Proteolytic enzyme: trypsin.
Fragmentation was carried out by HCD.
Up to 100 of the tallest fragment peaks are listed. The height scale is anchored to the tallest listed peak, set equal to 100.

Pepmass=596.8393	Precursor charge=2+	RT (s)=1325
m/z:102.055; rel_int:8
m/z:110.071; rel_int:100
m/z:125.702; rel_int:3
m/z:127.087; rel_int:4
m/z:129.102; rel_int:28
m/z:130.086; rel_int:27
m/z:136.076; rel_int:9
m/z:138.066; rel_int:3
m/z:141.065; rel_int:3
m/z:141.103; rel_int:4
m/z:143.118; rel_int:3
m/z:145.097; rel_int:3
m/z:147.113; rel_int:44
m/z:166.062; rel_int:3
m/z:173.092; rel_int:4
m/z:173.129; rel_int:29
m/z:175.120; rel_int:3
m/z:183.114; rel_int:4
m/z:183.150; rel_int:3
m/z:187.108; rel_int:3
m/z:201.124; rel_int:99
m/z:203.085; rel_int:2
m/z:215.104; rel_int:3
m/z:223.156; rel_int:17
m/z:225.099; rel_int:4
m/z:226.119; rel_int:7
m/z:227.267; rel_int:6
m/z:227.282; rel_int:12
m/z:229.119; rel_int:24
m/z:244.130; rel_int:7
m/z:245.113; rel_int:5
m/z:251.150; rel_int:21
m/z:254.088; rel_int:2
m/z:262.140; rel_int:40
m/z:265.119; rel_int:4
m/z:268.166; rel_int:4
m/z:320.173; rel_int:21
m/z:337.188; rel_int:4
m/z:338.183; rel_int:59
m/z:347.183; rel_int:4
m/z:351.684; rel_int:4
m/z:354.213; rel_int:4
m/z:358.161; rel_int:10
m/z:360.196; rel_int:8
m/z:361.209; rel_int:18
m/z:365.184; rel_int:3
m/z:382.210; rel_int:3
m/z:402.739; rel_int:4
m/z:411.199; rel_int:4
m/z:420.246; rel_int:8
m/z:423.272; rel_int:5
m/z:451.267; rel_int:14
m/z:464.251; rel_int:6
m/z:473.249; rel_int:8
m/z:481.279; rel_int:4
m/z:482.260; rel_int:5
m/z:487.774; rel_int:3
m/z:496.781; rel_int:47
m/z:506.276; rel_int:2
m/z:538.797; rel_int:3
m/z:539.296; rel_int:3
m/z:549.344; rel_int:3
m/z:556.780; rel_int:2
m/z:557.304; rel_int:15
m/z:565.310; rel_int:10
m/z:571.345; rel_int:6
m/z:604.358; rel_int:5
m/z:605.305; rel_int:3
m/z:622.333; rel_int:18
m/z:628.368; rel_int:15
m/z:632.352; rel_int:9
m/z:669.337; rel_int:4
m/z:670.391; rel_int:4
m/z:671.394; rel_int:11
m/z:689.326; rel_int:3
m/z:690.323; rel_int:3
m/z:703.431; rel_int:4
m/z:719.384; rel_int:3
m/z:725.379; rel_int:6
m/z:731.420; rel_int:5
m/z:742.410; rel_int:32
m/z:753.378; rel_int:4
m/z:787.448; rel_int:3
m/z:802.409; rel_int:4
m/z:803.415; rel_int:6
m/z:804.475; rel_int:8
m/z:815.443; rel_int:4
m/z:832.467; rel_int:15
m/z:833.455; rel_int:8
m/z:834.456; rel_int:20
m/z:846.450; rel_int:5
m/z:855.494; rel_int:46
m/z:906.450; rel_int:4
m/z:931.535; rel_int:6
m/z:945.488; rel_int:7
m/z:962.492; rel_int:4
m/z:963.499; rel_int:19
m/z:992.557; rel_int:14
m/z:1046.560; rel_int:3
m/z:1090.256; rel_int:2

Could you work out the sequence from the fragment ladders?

Taking the precursor at m/z 596.8393 with its charge of 2+, we get a neutral mass of 1191.664 Da.

Beginning at water plus a proton (19.018), read the y ions from the C-terminus:
y1 147.113: +128.095 = K
y2 262.140: +115.027 = D
y3 361.209: +99.069 = V
y5 571.345: +210.136 = possibly L/I + P (order not shown)
y6 628.368: +57.023 = G
y7 742.410: +114.042 = N
y8 855.494: +113.084 = L/I
y9 992.557: +137.063 = H
End of the y ladder to MH+: 200.11 = possibly L/I + S, or T + V (order not shown)

b series, N-terminal end first, starting from the mass of a proton (1.007):
b2 201.124: +200.117 = possibly L/I + S, or T + V (order not shown)
b3 338.183: +137.059 = H
b4 451.267: +113.084 = L/I
b5 565.310: +114.043 = N
b6 622.333: +57.023 = G
b7 719.384: +97.051 = P
b8 832.467: +113.083 = L/I
b9 931.535: +99.068 = V
b10 1046.560: +115.025 = D
Remainder from the last b ion to MH+ minus water: 128.10 = K

That gives [gap 200.117]HLNGPLVDK; these steps do not settle the rest. Any L could be I.

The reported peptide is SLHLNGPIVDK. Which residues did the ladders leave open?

- SL: calculated 200.116, observed 200.117
Peptide mass: 1191.661 Da (calculated).

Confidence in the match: near certain
Assigned peaks: 110.071: immonium H; 129.102: y1-H2O; 130.086: y1-NH3; 147.113: y1; 173.129: a2; 183.114: b2-H2O; 187.108: int VD-CO; 201.124: b2; 215.104: int VD; 223.156: int LH-CO; 244.130: y2-H2O; 245.113: y2-NH3; 251.150: int LH; 262.140: y2; 268.166: int GPI; 320.173: b3-H2O; 338.183: b3; 351.684: b7-NH3++; 360.196: b7++; 361.209: y3; 382.210: int LNGP; 423.272: a4; 451.267: b4; 487.774: y9-H2O++; 496.781: y9++; 565.310: b5; 571.345: y5; 605.305: b6-NH3; 622.333: b6; 628.368: y6; 719.384: b7; 725.379: y7-NH3; 742.410: y7; 804.475: a8; 815.443: b8-NH3; 832.467: b8; 855.494: y8; 931.535: b9; 992.557: y9; 1046.560: b10